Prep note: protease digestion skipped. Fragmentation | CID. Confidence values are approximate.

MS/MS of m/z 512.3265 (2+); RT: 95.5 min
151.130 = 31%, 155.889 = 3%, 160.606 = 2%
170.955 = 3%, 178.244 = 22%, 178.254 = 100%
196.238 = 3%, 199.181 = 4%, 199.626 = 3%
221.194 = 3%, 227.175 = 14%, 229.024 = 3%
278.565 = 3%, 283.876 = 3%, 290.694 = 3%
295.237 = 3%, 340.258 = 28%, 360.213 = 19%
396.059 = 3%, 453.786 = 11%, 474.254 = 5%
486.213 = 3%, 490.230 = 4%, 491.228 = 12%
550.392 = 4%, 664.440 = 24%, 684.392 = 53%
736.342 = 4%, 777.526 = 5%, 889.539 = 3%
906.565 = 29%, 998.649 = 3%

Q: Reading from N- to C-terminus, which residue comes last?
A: The residue is valine (V).

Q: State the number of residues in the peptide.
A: Length: 9 residues.

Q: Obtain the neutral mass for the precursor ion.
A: Multiplying (m/z − 1.00728) by 2 gives a neutral mass of 1022.638 Da.

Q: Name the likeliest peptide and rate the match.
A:
1. LLLPLNLEV 99%

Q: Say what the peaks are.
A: a2 = 199.181 | b2 = 227.175 | b3 = 340.258 | y3 = 360.213 | y4 = 474.254 | b5 = 550.392 | b6 = 664.440 | y6 = 684.392 | b7 = 777.526 | b8-17 = 889.539 | b8 = 906.565

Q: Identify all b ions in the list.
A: b2, b3, b5, b6, b7 and b8.

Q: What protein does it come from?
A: Intermembrane lipid transfer protein VPS13A (VPS13A, Q96RL7), residues 1285 to 1293.